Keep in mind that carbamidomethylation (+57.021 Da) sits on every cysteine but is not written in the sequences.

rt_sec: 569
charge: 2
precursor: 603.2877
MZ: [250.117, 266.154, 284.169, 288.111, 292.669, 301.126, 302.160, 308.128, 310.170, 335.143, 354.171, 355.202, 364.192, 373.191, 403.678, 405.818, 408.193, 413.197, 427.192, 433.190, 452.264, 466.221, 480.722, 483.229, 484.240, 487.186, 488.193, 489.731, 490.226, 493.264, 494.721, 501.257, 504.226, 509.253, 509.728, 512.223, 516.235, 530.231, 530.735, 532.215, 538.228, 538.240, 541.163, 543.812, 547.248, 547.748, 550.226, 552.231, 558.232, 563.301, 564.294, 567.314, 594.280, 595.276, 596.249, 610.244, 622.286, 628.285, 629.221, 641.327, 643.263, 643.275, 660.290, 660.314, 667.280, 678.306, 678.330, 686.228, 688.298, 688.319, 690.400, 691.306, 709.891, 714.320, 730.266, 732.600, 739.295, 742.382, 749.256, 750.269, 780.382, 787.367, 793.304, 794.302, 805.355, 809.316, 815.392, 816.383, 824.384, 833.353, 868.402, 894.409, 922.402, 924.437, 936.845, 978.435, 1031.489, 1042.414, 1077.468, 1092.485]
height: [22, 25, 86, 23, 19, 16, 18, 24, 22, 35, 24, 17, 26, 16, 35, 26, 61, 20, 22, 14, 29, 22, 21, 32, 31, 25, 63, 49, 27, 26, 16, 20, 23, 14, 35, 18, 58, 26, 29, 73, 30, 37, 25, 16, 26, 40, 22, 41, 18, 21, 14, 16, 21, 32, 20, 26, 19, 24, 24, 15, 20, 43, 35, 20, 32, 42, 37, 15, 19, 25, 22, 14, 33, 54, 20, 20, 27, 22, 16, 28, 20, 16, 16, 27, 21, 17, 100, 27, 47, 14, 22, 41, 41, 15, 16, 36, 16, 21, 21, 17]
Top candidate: LNYHDAHAHK
P(correct): 99%
Mods: none
Calculated mass: 1204.5738 Da
Mass error: -10.7 ppm
Explained intensity: 29%
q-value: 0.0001
Precursor neutral mass: 1204.561 Da
Peptide ends: one end was not made by the enzyme
Peak assignments: 284.169 y2; 355.202 y3; 563.301 y5; 678.330 y6; 815.392 y7; 408.193 y7++; 978.435 y8; 489.731 y8++; 1092.485 y9; 643.275 b5; 714.320 b6; 922.402 b8; 530.231 b9++; 660.314 y6-H2O; 480.722 y8-H2O++; 538.240 y9-NH3++; 373.191 b3-H2O; 833.353 b7-H2O; 894.409 a8; 594.280 prec-H2O++; 487.186 int. YHDA; 530.735 b9++ isotope

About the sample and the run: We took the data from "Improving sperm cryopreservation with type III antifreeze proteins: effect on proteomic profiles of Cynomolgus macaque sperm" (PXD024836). Sample details: organism: Macaca fascicularis; material: sperm. Peptides were produced with trypsin as the protease. Data were collected on timsTOF Pro.